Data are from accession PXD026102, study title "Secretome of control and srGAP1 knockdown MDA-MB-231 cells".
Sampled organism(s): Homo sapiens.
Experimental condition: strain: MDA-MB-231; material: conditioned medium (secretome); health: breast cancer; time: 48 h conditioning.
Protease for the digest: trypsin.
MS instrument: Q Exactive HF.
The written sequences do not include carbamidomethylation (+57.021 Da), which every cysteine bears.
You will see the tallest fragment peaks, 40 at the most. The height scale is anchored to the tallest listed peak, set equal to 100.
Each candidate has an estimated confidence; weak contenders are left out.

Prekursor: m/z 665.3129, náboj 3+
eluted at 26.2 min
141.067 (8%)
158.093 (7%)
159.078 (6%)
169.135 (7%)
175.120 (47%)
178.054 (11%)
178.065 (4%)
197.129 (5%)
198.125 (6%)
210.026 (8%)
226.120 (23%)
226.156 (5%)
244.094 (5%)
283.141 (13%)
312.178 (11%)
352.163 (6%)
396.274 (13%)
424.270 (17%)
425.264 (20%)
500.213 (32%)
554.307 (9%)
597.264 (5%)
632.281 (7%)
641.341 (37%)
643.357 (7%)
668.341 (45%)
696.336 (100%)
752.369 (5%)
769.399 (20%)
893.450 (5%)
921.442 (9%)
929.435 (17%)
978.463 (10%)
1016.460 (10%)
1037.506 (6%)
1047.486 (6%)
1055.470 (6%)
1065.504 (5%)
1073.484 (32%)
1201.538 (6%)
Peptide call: (fo)-EDARPVPQGSCQSELHR
Estimated probability: 85%
Modified residues: formylation on the N-terminus; Chemical formula: C80H128N28O30S; Calculated monoisotopic mass: 1992.9072 Da; Matched intensity: 87%; Bond coverage: 13 of 16; Source protein: Insulin-like growth factor-binding protein 4 (IGFBP4, P22692); Location: 164-180; Species: Homo sapiens; Precursor neutral mass: 1992.917 Da
Assigned peaks: b6 at 696.336, y1 at 175.120, a6 at 668.341, y5 at 641.341, b4 at 500.213, y9 at 1073.484, int. PQ at 226.120, y3 at 425.264, y6 at 769.399, y7 at 929.435, int. ARPV at 424.270, int. PQG at 283.141, y2 at 312.178, b9 at 978.463, y8 at 1016.460, y4 at 554.307, b8 at 921.442, y1-NH3 at 158.093, int. PV-CO at 169.135, a10 at 1037.506, int. PQ-CO at 198.125, y9-H2O at 1055.470, y10 at 1201.538, b10-H2O at 1047.486, y6-NH3 at 752.369, a8 at 893.450, b5 at 597.264, int. PV at 197.129, b10 at 1065.504